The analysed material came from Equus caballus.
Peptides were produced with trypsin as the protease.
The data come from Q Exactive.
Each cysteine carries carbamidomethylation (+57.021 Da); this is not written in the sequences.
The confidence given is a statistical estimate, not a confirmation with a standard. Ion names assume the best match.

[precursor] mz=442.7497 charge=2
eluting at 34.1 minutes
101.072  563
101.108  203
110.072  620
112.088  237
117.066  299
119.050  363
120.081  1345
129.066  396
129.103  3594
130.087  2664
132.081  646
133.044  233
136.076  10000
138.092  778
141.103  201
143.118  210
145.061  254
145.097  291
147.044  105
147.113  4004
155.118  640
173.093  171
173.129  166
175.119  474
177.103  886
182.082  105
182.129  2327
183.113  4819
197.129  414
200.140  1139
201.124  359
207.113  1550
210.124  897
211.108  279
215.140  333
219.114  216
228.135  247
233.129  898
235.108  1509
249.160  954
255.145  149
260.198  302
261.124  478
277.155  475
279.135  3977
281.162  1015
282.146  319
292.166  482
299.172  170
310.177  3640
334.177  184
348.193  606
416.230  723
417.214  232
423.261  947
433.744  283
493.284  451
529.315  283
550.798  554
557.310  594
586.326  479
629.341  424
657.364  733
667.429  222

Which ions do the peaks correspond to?
imm(Y) (136.076); y(1) (147.113); y(2) (310.177); y(1)-H2O (129.103); y(1)-NH3 (130.087); int(AY-CO) (207.113); int(AY) (235.108); a(2) (200.140); b(3)-H2O (281.162); int(YI-CO) (249.160); y(3) (423.261); b(2)-H2O (210.124); y(5) (657.364); int(AYI) (348.193); b(5)-H2O (557.310); a(1) (101.072); y(2)-H2O (292.166); y(4) (586.326); int(YI) (277.155); b(3)-NH3 (282.146); precursor-H2O^2+ (433.744); b(2)-NH3 (211.108); b(2) (228.135); imm(K) (101.108); int(VAY) (334.177); b(3) (299.172)

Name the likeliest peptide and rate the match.
1. QVAYIYK (99%)

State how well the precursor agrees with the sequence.
The calculated m/z comes out at 442.7475, for an error of +5.1 ppm.